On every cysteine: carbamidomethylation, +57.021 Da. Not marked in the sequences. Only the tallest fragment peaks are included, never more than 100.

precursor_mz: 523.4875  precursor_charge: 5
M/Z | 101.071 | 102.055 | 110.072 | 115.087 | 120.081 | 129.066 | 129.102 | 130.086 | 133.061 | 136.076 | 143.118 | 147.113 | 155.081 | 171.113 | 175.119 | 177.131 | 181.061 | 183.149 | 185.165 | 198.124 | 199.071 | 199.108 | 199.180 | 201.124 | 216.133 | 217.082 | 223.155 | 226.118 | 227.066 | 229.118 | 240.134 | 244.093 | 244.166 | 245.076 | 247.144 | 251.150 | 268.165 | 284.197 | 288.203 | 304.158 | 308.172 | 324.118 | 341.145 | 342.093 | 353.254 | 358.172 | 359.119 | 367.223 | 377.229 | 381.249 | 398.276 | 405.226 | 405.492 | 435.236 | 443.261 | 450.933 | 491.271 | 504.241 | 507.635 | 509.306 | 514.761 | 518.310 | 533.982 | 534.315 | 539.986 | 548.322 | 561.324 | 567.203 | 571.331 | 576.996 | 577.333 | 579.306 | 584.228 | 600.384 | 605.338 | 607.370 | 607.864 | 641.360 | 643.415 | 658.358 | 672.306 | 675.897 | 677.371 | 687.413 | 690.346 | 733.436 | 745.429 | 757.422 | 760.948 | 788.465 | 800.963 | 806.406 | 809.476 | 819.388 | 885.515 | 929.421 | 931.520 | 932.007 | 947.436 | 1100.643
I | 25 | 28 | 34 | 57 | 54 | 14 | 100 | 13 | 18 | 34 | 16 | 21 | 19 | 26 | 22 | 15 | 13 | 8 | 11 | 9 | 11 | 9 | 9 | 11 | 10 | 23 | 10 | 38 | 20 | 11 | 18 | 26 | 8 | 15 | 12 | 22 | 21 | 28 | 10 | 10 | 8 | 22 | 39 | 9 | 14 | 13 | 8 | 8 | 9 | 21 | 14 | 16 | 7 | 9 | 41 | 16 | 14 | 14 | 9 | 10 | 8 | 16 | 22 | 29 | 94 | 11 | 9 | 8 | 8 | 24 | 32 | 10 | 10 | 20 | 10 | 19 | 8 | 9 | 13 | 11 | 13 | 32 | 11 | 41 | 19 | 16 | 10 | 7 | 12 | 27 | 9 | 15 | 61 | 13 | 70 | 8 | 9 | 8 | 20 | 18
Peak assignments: 101.071 [imm Q] | 102.055 [imm E] | 110.072 [imm H] | 129.102 [y(1)-H2O] | 130.086 [y(1)-NH3] | 143.118 [a(2)] | 147.113 [y(1)] | 171.113 [b(2)] | 244.166 [y(2)] | 268.165 [int. GLP] | 284.197 [b(3)] | 308.172 [int. GLH] | 341.145 [int. PQD] | 353.254 [a(4)] | 359.119 [int. DQD] | 381.249 [b(4)] | 405.226 [int. PGLH] | 443.261 [y(8)++] | 450.933 [y(12)+++] | 507.635 [y(14)+++] | 509.306 [b(5)] | 518.310 [int. PGLHL] | 539.986 [y(15)+++] | 584.228 [int. PQDQD] | 600.384 [y(5)] | 605.338 [int. PGLHLS] | 607.370 [y(11)++] | 675.897 [y(12)++] | 687.413 [y(6)] | 760.948 [y(14)++] | 788.465 [y(7)] | 800.963 [y(15)-NH3++] | 809.476 [y(15)++] | 885.515 [y(8)] | 1100.643 [y(10)]
Rank 1: LGLPQDQDEPGLHLSKPTSSIRPK (prob. 0.99)
Molecular formula: C114H189N33O37 | Share of listed intensity explained: 48% | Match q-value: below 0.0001 | Source protein: Specifically androgen-regulated gene protein (SARG, Q9BW04) | Taxon: Homo sapiens

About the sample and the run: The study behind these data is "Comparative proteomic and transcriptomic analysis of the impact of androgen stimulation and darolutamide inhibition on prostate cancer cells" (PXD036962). The origin of the sample is Homo sapiens. Conditions of this sample: strain: VCaP; material: prostate cancer cell line. Digestion of the proteins employed trypsin. Precursors were fragmented using HCD; instrument: Q Exactive Plus.